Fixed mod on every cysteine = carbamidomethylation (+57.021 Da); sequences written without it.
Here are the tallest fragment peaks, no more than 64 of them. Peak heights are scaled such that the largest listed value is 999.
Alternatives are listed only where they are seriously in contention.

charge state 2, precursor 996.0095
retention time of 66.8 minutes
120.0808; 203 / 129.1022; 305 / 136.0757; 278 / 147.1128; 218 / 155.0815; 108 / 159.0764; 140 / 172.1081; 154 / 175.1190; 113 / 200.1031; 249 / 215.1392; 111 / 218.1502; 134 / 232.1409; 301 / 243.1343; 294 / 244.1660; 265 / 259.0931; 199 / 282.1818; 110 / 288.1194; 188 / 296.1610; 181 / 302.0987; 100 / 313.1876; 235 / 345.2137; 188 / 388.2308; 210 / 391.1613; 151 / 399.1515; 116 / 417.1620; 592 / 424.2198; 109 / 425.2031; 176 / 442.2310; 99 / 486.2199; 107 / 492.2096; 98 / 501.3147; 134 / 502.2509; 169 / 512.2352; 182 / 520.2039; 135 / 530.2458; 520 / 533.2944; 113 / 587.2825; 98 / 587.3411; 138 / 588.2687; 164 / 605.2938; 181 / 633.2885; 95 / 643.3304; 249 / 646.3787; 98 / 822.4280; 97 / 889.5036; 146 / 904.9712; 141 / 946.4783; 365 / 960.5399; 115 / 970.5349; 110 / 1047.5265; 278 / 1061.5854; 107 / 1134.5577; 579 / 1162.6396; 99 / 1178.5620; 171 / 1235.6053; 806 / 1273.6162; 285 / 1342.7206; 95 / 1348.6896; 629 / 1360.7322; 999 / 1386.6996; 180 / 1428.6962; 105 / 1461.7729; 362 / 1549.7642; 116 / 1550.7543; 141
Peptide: SAEEIILTSTGCEVLGVGR (99%)
Modifications: only the fixed ones; Chemical formula: C83H143N23O31S; Intensity explained: 47%; Bond coverage: 13 of 18; Residues the ladder does not order: S1-A2, G11-V14, G16-V17
Labelled peaks:
y12 1235.61
y13 1348.69
b4 417.16
y11 1134.56
b5 530.25
y9 946.48
y14 1461.77
y2 232.14
int. EI 243.13
y10 1047.53
b6 643.33
y4 388.23
int. EE 259.09
b3 288.12
b5-H2O 512.24
a5 502.25
b2 159.08
y5 501.31
b4-H2O 399.15
y1 175.12
int. LT 215.14

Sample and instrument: Proteins were cut into peptides with trypsin. Instrument and fragmentation method: Orbitrap Exploris 480, HCD.